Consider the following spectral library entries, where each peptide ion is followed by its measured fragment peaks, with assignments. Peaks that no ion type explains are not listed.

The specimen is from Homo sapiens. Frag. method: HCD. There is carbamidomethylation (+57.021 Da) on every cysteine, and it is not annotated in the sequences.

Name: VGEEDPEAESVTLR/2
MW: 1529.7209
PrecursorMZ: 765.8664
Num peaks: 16
129.102 18 a2
157.097 47 b2
175.119 26 y1
286.139 30 b3
316.113 23 int GEE
389.250 15 y3
415.181 11 b4
431.140 17 int GEED
501.266 15 y9^2+
530.205 12 b5
575.350 28 y5
704.393 19 y6
775.428 32 y7
904.474 14 y8
1001.524 100 y9
1116.553 13 y10
P(correct): 0.99

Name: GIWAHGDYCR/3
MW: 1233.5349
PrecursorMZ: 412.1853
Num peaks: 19
110.071 53 immonium H
136.076 10 immonium Y
143.117 100 a2
158.094 6 y1-NH3
159.091 22 immonium W
171.112 8 b2
175.118 16 y1
181.109 4 int AH-CO
195.087 5 int HG
209.103 11 int AH
395.181 4 int WAH
404.163 47 y6^2+
439.681 9 y7^2+
498.212 21 y3
524.208 9 y8-NH3^2+
613.238 7 y4
670.260 41 y5
807.318 11 y6
878.354 5 y7
P(correct): 0.99

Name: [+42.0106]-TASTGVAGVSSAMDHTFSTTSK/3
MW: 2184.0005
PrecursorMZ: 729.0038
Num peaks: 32
129.102 24 y1-H2O
147.113 13 y1
197.092 71 b2-H2O
228.134 19 int GVA
234.145 16 y2
274.139 12 a3
284.124 44 b3-H2O
285.155 13 int GVAG
302.133 19 b3
335.195 13 y3
385.171 46 b4-H2O
442.192 64 b5-H2O
460.203 22 b5
523.269 19 y5
559.269 12 b6
656.794 16 y12^2+
670.347 22 y6
700.311 48 y13^2+
749.846 14 y14^2+
771.385 20 y7
778.355 75 y15^2+
804.862 15 y16-H2O^2+
813.874 100 y16^2+
863.409 18 y17^2+
891.919 51 y18^2+
908.445 25 y8
942.441 16 y19^2+
1023.474 25 y9
1154.519 25 y10
1225.545 14 y11
1312.576 19 y12
1399.617 41 y13
P(correct): 0.99

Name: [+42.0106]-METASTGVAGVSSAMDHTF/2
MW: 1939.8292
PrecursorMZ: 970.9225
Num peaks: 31
174.058 16 b1
253.093 11 int DH
303.101 27 b2
376.152 7 a3
386.137 74 b3-H2O
386.181 10 y3-H2O
404.147 36 b3
404.193 16 y3
457.174 100 b4-H2O
475.185 46 b4
519.221 12 y4
544.205 20 b5-H2O
562.216 19 b5
645.251 19 b6-H2O
650.260 11 y5
702.275 50 b7-H2O
720.284 10 b7
721.293 11 y6
808.328 16 y7
819.356 13 b8
877.352 11 y8-H2O
895.361 41 y8
994.422 8 y9
1033.442 10 y10-H2O
1051.450 53 y10
1104.480 10 y11-H2O
1122.487 50 y11
1221.555 12 y12
1278.577 24 y13
1379.627 12 y14
1466.656 13 y15
P(correct): 0.99